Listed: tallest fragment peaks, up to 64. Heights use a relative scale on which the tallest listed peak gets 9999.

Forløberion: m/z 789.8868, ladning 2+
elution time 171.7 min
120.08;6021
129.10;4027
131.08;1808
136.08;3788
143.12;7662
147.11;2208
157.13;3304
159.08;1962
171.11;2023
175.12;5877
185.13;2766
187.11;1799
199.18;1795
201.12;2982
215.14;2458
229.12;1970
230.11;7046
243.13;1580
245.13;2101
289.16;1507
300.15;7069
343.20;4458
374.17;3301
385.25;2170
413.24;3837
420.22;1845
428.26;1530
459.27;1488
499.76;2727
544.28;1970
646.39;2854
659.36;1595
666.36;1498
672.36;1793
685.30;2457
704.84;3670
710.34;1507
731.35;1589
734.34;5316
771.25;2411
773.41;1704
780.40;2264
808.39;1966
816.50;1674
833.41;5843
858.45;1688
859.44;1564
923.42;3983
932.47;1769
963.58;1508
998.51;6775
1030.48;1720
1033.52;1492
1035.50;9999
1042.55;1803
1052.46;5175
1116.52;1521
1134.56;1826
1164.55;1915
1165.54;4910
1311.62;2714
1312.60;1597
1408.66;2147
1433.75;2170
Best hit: (+57.02)-LPFEPIDAATYER - 0.90
Share of listed intensity explained: 31%
Bond coverage: 6 of 12
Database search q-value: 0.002
Ions assigned:
120.08  immonium F
136.08  immonium Y
143.12  a1
171.11  b1
175.12  y1
300.15  int(IDA)
374.17  int(PFE)
544.28  b4
704.84  y12^2
710.34  y6
1035.50  y9
1164.55  y10
1311.62  y11
1408.66  y12

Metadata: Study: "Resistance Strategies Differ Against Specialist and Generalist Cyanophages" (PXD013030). Conditions of this sample: organism: Synechococcus; treatment: cyanophage infection. Proteins were subjected to digestion with trypsin. How were the spectra acquired? On Q Exactive, using HCD.